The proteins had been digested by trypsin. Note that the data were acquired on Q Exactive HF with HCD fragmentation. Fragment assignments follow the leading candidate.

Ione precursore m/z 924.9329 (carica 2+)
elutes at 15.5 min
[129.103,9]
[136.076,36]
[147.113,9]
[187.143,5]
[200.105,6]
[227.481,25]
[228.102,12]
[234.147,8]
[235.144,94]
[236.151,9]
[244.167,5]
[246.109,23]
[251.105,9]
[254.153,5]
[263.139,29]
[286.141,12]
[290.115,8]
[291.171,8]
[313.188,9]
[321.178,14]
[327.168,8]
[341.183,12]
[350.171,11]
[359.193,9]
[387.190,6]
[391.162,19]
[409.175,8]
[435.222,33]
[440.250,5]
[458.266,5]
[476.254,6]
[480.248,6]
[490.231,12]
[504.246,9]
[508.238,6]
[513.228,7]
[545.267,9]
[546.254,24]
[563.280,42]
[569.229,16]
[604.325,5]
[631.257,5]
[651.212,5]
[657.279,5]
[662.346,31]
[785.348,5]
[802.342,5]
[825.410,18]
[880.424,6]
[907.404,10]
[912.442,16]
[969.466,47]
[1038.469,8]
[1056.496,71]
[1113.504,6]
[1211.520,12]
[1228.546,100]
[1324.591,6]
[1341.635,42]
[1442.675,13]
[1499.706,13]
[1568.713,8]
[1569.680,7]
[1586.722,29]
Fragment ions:
147.113,y1 +K
234.147,y2 +S
321.178,y3 +S
435.222,y4 +N
563.280,y5 +Q
662.346,y6 +V
825.410,y7 +Y
912.442,y8 +S
969.466,y9 +G
1056.496,y10 +S
1228.546,y11 +D(+57.02)
1341.635,y12 +L
1442.675,y13 +T
1499.706,y14 +G
1586.722,y15 +S
263.139,b2 +VY
350.171,b3 +S
508.238,b5 +GT
129.103,y1-18
545.267,y5-18
546.254,y5-17
1211.520,y11-17
1324.591,y12-17
1568.713,y15-18
785.348,y15-17^2
490.231,b5-18
235.144,a2
480.248,a5
246.109,int. SGT
251.105,int. YS
286.141,int. LD(+57.02)
359.193,int. SGTL
387.190,int. TLD(+57.02)
409.175,int. YSGT
136.076,Imm-Y
Suggested sequence: VYSGTLD(+57.02)SGSYVQNSSK (likely, 75%)